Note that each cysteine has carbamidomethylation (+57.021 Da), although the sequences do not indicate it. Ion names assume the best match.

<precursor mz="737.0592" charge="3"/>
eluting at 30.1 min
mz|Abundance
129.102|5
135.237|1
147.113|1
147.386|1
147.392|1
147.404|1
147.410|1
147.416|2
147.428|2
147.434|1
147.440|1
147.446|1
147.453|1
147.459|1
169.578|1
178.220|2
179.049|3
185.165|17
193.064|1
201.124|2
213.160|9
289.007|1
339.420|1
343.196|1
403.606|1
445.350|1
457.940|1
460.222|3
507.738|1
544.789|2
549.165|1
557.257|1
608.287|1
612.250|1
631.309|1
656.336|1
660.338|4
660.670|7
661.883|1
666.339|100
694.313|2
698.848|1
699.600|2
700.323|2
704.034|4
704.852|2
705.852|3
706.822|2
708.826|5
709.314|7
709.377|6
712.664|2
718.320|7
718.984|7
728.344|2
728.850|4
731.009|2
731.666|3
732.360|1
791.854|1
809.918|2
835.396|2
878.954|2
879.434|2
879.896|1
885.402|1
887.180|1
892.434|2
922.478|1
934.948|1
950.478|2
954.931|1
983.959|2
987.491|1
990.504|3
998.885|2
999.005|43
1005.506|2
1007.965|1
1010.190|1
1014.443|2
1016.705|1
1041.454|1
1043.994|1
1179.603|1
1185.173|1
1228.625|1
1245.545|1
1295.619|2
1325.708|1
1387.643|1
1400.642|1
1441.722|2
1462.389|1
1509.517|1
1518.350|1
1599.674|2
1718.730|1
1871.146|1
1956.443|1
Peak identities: 147.113 is y1 +K | 892.434 is y7 | 809.918 is y14++ | 950.478 is y17++ +GSH | 999.005 is y18++ +P | 666.339 is y18+++ | 704.034 is y19+++ +I | 213.160 is b2 +VI | 129.102 is y1-H2O | 185.165 is a2
Proposed sequence: VIPGSHSGINNKLTCHLSFK, probability 0.90
Calculated monoisotopic mass: 2208.1474 Da
Error: +3.8 ppm
Matched intensity: 52%
Bond coverage: 6 of 19
Neutral mass: 2208.156 Da
Order not fixed by the main ion series: G4-H6, S7-L13, T14-F19

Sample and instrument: Fragmentation = HCD. Sample: chemically synthesised peptides.